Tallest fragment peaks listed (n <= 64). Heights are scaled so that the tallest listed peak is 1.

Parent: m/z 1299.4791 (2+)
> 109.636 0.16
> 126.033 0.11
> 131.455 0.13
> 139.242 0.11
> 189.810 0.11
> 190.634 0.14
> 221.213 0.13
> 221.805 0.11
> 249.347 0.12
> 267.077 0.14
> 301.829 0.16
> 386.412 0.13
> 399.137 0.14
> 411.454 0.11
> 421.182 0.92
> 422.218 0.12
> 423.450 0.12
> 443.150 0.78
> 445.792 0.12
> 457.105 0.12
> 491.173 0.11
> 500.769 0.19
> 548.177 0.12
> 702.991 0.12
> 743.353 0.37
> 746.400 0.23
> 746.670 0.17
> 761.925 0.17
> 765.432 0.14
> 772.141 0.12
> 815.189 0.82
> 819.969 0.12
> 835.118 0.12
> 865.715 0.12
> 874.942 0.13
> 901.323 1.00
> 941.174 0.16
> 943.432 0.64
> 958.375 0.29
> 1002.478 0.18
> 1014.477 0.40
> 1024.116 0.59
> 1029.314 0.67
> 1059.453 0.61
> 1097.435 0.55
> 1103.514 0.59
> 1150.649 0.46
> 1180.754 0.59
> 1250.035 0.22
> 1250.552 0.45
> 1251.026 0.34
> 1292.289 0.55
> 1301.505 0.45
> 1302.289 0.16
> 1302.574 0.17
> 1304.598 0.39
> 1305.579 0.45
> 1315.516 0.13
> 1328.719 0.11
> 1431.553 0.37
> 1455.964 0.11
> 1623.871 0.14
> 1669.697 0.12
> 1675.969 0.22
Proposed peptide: KVEEEQEADEEDVS(ph)EEEAES(ph)K [probable, 90%]
Formula: C97H154N24O55P2
Explained intensity: 17%
Bond coverage: 5 of 20
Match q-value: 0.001
Source protein: Thioredoxin-related transmembrane protein 1 (TMX1, Q9H3N1)
Residues whose order the peaks leave open: K1-Q6, E7-A8, D9-D12, V13-S14, E15-A18, E19-K21
Interpreted peaks: y3 (443.15); b6 (743.35); y7 (901.32); b8 (943.43); b12 (1431.55)

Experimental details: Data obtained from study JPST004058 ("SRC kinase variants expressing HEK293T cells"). The biological material was derived from Homo sapiens. enzyme=trypsin.